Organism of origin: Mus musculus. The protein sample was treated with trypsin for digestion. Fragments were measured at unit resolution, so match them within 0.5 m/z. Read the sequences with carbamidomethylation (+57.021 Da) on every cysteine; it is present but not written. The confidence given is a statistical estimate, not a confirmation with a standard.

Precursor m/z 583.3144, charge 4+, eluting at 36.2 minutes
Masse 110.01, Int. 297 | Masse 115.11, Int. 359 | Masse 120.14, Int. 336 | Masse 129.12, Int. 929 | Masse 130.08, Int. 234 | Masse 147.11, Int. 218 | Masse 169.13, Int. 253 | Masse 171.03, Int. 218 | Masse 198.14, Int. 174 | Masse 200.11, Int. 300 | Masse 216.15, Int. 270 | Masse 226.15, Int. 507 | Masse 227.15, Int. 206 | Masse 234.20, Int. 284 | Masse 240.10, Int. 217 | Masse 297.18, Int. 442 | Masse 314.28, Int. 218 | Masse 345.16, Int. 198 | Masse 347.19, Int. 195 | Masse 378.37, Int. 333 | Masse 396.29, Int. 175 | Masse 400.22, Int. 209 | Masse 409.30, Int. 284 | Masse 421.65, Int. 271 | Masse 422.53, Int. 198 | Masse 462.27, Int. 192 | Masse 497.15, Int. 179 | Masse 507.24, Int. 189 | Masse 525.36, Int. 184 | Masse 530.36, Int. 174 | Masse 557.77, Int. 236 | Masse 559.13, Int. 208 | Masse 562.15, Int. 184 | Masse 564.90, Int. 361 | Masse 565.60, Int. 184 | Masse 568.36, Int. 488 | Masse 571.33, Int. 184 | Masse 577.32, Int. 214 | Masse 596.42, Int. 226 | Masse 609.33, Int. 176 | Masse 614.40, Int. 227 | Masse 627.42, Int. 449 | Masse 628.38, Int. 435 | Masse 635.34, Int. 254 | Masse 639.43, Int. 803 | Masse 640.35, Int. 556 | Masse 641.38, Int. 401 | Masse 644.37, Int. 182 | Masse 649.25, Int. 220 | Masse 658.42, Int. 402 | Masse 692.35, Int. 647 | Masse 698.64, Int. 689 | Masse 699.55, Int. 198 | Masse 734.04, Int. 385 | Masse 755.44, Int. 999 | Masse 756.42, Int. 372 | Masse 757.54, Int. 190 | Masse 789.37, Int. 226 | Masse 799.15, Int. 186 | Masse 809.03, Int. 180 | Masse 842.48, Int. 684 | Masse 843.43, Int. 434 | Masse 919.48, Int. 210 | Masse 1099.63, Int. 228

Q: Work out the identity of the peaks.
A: 147.11 = y1, 234.20 = y2, 347.19 = y3, 462.27 = y4, 658.42 = y6, 755.44 = y7, 378.37 = y7^2+, 1099.63 = y10, 614.40 = y11^2+, 698.64 = y13^2+, 734.04 = y14^2+, 564.90 = y16^3+, 200.11 = b2, 400.22 = b4, 568.36 = b6, 639.43 = b7, 129.12 = y1-18, 216.15 = y2-18, 756.42 = y7 iso1

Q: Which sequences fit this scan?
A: {"AKAEPAAPQAPAKSQEPPVDLSK": "99%"}